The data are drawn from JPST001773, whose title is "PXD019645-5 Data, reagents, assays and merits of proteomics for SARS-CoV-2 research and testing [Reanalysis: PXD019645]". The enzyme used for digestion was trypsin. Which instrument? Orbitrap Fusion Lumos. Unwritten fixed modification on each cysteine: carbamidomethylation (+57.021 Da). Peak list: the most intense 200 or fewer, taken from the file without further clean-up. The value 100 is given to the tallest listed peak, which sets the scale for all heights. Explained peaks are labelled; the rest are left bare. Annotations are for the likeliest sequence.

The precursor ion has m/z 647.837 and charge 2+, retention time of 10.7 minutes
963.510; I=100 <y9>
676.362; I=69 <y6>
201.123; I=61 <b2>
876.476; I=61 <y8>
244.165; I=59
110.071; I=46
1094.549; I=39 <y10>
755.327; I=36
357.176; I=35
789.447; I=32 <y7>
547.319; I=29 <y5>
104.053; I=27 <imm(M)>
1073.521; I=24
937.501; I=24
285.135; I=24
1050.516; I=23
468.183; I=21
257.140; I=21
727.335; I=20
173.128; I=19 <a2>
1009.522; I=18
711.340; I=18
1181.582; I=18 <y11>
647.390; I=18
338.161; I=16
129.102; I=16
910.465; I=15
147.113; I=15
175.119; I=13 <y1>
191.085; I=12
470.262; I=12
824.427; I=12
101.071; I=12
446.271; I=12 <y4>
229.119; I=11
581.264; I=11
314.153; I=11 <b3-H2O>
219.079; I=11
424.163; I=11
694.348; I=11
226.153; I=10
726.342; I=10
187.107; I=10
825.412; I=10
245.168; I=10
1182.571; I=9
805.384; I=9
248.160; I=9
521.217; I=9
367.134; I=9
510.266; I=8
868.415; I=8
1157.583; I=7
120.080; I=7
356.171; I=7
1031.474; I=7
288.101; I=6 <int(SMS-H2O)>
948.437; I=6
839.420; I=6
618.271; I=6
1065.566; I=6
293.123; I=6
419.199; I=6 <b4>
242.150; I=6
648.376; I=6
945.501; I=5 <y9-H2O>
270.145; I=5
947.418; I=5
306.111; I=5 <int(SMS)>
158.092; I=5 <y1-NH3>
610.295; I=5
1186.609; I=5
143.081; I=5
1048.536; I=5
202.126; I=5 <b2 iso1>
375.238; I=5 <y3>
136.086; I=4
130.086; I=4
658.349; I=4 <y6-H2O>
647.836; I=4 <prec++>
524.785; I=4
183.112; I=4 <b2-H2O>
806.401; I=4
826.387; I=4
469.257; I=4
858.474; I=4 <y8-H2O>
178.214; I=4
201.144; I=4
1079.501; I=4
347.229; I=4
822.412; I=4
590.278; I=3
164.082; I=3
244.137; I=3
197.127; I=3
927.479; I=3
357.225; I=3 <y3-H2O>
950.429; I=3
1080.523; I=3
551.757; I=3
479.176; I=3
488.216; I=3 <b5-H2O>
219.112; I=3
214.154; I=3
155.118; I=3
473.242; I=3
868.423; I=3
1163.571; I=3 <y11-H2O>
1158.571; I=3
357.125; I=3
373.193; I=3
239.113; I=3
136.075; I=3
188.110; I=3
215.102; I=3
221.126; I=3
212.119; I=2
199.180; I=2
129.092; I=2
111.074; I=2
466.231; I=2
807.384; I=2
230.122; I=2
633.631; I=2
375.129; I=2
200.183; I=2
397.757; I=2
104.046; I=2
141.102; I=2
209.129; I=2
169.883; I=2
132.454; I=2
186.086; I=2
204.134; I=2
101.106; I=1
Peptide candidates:
* LSMSSIETASLR, probability 60%
* LSMSSLETASLR, probability 40%
Leucine and isoleucine cannot be told apart here.
Precursor neutral mass: 1293.659 Da